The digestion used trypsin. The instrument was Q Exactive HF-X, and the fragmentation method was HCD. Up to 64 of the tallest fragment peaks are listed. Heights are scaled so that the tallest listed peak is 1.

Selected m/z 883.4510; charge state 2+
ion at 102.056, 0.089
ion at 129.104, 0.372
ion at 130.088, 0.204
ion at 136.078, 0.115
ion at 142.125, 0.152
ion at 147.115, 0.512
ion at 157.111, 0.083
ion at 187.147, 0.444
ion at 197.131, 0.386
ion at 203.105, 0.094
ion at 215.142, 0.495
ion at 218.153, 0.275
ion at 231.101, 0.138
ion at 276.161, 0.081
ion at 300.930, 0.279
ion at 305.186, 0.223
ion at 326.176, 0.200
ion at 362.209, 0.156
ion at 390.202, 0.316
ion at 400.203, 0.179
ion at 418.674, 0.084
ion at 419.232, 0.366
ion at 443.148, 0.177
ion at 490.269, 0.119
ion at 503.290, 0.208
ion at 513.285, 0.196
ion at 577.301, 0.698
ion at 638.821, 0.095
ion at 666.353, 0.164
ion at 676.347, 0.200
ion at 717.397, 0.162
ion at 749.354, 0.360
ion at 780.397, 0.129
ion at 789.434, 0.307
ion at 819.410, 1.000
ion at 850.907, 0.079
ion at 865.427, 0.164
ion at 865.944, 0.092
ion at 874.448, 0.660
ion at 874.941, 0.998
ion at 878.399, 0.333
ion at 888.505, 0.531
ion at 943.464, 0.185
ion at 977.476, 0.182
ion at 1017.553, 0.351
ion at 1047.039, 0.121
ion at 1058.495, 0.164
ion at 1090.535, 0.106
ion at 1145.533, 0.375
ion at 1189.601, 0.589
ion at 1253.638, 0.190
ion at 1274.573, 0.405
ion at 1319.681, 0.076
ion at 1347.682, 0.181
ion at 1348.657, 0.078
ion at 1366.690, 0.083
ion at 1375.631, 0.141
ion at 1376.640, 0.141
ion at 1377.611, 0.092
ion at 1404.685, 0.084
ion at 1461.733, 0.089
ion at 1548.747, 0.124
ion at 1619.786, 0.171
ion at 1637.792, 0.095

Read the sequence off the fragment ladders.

The precursor ion at m/z 883.4510 carries charge 2+, so its neutral mass is 1764.887 Da.

y ladder (C-terminus first), start = water + proton (19.018):
y1 147.115: +128.097 = K
y2 218.153: +71.038 = A
y3 305.186: +87.033 = S
y4 362.209: +57.023 = G
y5 419.232: +57.023 = G
y6 490.269: +71.037 = A
y7 577.301: +87.032 = S
y9 749.354: +172.053 = a gap that may be D + G (this step gives no order)
y10 878.399: +129.045 = E
y11 977.476: +99.077 = V
y ion 1366.690: +389.214 = residues left unassigned
Remaining mass between the last y ion and MH+: 399.20 = residues left unassigned

b ladder (N-terminus first), start = proton (1.007):
b ion 400.203: +399.196 = residues left unassigned
b ion 513.285: +113.082 = L/I
b ion 676.347: +163.062 = Y
b ion 789.434: +113.087 = L/I
b ion 888.505: +99.071 = V
b ion 1017.553: +129.048 = E
b ion 1189.601: +172.048 = a gap that may be D + G (this step gives no order)
b ion 1347.682: +158.081 = a gap that may be A + S, or G + T (this step gives no order)
b ion 1404.685: +57.003 = G
b ion 1548.747: +144.062 = a gap that may be G + S (this step gives no order)
b ion 1619.786: +71.039 = A
From the last b ion to the whole peptide (MH+, less water): 128.10 = K

These steps get as far as [gap 399.196]LYLVE[gap 172.048]SAGGSAK, leaving the gaps open. Mass does not tell L from I, so L stands for either.

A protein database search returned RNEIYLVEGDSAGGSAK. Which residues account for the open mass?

399.196: RNE, 399.187 by calculation
172.048: GD, 172.048 by calculation
The whole peptide comes to 1764.864 Da, against 1764.887 measured.

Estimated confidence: 99%
What each peak is: 147.12 y1+, 218.15 y2+, 305.19 y3+, 362.21 y4+, 419.23 y5+, 490.27 y6+, 577.30 y7+, 749.35 y9+, 878.40 y10+, 977.48 y11+, 1366.69 y14+, 400.20 b3+, 513.29 b4+, 676.35 b5+, 789.43 b6+, 888.51 b7+, 1017.55 b8+, 1189.60 b10+, 638.82 b11++, 1347.68 b12+, 1404.69 b13+, 1548.75 b15+, 1619.79 b16+, 129.10 y1-H2O+, 130.09 y1-NH3+, 1319.68 a12+, 874.45 precursor-H2O++, 874.94 precursor-NH3++, 102.06 E immonium, 136.08 Y immonium